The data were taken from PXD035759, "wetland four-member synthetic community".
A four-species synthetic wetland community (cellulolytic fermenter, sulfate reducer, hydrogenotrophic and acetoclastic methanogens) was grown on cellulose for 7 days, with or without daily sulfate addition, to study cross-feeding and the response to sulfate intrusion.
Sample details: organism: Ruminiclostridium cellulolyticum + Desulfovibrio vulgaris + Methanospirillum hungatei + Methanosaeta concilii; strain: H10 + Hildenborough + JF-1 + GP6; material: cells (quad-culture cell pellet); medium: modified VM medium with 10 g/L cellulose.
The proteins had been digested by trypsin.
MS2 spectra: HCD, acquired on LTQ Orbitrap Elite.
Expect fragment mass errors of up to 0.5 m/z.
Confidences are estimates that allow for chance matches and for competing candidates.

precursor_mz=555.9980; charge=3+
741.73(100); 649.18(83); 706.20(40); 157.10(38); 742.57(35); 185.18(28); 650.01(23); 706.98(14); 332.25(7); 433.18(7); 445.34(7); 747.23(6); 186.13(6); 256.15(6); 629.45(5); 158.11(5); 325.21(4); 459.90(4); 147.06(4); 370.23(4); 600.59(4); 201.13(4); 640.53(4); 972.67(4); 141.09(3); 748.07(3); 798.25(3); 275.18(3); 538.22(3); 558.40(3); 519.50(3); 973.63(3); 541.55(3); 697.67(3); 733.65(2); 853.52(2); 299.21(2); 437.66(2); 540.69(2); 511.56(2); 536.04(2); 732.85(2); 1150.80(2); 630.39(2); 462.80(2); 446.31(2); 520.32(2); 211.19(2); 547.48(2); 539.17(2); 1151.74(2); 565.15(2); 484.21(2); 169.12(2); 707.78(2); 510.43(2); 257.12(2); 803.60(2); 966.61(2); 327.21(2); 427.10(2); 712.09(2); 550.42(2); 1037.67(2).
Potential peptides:
- ALANPARPFVAILGGAK 99%
Mods: none
Elemental formula: C77H128N22O19
Monoisotopic mass: 1664.9726 Da
Intensity explained: 67%
Backbone bonds with an ion: 13 of 16
Source protein: Multifunctional fusion protein (tpiA, B8I4U5)
Position in protein: 185-201
Protein's organism: Ruminiclostridium cellulolyticum
Neutral mass: 1664.972 Da
Residues the ladder does not order: P8-V10, G15-A16
Peak annotations:
y1: 147.06
y3: 275.18
y4: 332.25
y5: 445.34
y6: 558.40
y7: 629.45
y10: 972.67
y12++: 600.59
y13++: 649.18
y14++: 706.20
y15++: 741.73
y16++: 798.25
b2: 185.18
b3: 256.15
b4: 370.23
b6: 538.22
b10: 1037.67
b10++: 519.50
y2-NH3: 201.13
a2: 157.10
y5 isotope: 446.31
y7 isotope: 630.39
y10 isotope: 973.63